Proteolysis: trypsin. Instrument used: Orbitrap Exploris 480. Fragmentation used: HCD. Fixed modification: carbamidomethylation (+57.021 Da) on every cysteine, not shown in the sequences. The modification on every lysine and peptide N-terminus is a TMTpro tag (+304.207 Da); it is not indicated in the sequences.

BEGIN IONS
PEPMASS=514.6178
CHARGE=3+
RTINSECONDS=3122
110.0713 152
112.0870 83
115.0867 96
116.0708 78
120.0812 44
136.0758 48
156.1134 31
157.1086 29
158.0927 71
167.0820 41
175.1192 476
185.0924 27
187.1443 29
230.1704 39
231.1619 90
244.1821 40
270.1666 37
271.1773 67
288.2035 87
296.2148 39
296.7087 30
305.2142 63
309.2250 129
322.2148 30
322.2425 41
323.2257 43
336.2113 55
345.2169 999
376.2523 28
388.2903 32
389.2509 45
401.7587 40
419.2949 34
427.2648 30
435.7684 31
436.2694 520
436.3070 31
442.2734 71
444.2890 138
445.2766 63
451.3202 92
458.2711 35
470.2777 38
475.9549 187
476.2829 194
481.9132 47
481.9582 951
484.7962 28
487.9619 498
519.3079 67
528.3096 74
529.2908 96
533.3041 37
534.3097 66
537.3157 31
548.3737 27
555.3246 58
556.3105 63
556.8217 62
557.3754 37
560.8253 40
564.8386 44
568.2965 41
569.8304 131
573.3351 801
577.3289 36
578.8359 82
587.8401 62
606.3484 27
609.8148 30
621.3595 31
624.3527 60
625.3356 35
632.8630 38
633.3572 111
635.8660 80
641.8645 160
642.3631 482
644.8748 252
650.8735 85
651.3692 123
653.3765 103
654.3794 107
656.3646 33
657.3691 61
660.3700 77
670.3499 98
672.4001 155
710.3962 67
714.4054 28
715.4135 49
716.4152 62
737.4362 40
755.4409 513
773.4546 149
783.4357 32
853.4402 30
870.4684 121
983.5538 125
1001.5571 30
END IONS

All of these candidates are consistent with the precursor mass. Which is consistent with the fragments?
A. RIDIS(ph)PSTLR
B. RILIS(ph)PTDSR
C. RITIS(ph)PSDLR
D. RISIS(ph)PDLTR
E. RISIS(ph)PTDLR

A - RIDIS(ph)PSTLR.

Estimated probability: 0.99
Fragment matches: 112.0870 imm(R-NH3), 157.1086 y1-H2O, 158.0927 y1-NH3, 167.0820 internal PS-H2O, 175.1192 y1, 185.0924 internal PS, 231.1619 b1 2+, 271.1773 y2-NH3, 288.2035 y2, 305.2142 tag ion, 336.2113 b3-H2O 2+, 345.2169 b3 2+, 389.2509 y3, 401.7587 b4 2+, 436.2694 b5-H3PO4 2+, 458.2711 y4-H2O, 476.2829 y4, 481.9582 precursor-H3PO4 3+, 484.7962 b6-H3PO4 2+, 528.3096 b7-H3PO4 2+, 555.3246 y5-H2O, 556.3105 y5-NH3, 557.3754 b2-NH3, 568.2965 b7-H2O 2+, 573.3351 y5, 578.8359 b8-H3PO4 2+, 642.3631 y6-H3PO4, 672.4001 b3-NH3, 755.4409 y7-H3PO4, 870.4684 y8-H3PO4, 983.5538 y9-H3PO4